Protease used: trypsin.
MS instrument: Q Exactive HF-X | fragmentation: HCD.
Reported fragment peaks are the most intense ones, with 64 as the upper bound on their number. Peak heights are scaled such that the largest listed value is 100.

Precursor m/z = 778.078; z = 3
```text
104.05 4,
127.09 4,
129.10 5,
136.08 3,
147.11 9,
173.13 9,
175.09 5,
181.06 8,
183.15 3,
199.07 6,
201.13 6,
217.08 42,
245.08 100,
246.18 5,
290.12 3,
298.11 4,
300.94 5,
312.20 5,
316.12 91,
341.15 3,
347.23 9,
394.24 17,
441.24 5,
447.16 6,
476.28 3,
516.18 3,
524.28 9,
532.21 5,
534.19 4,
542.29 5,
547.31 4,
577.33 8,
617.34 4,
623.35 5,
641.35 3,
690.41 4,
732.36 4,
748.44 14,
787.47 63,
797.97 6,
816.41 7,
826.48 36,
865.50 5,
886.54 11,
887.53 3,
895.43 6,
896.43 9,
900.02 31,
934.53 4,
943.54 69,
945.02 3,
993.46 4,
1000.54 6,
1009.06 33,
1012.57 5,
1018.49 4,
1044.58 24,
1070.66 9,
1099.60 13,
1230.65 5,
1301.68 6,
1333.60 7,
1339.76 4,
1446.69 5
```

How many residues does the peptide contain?
The peptide has 22 residues.

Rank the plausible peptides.
DEAMSFGVRPGDAIVPLTETVK
Estimated confidence: 0.99

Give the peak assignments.
245.08,b2
316.12,b3
943.54,y18^2+
787.47,y7
217.08,a2
826.48,y16^2+
1009.06,y19^2+
900.02,y17^2+
1044.58,y20^2+
394.24,y7^2+
748.44,y14^2+
886.54,y8
173.13,int TV-CO
1070.66,y10
147.11,y1
347.23,y3
577.33,y5
1333.60,b13
201.13,int TV
1000.54,y19-NH3^2+
447.16,b4
797.97,y15^2+
246.18,y2
1446.69,b14
441.24,int PLTE
312.20,int PLT
542.29,int PLTET
129.10,y1-H2O
993.46,b9
1339.76,y13
534.19,b5
104.05,M immonium
298.11,b3-H2O
690.41,y6
934.53,y18-H2O^2+
516.18,b5-H2O
641.35,int PLTETV
476.28,y4
341.15,int PGDA
290.12,int AMS

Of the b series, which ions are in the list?
b2, b3, b4, b5, b9, b13 and b14.